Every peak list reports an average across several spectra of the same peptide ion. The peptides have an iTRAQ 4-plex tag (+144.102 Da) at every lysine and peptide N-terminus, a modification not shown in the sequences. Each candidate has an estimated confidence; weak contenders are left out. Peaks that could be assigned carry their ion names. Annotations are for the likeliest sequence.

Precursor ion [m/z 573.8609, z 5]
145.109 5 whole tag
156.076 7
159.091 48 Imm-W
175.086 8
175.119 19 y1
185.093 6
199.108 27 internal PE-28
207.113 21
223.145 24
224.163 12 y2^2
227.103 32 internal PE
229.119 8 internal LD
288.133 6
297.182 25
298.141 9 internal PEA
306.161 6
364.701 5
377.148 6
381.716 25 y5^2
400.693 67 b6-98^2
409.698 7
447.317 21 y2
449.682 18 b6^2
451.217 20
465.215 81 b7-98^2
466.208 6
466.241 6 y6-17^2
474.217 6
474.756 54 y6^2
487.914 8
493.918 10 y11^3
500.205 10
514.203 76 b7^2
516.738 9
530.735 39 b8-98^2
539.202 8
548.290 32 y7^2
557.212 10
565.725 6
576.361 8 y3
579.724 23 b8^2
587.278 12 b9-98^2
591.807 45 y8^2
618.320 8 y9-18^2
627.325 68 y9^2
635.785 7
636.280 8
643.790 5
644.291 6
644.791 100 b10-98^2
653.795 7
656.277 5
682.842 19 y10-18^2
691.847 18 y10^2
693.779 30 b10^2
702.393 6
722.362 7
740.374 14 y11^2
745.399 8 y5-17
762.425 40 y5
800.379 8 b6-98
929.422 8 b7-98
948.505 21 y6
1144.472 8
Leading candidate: S(+79.97)NSRNDEMLDPEASFWGEEKR [fair, 80%] / SNS(+79.97)RNDEMLDPEASFWGEEKR [speculative, 15%]

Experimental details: The sample under study is from Plasmodium falciparum. How were the ions fragmented? By HCD.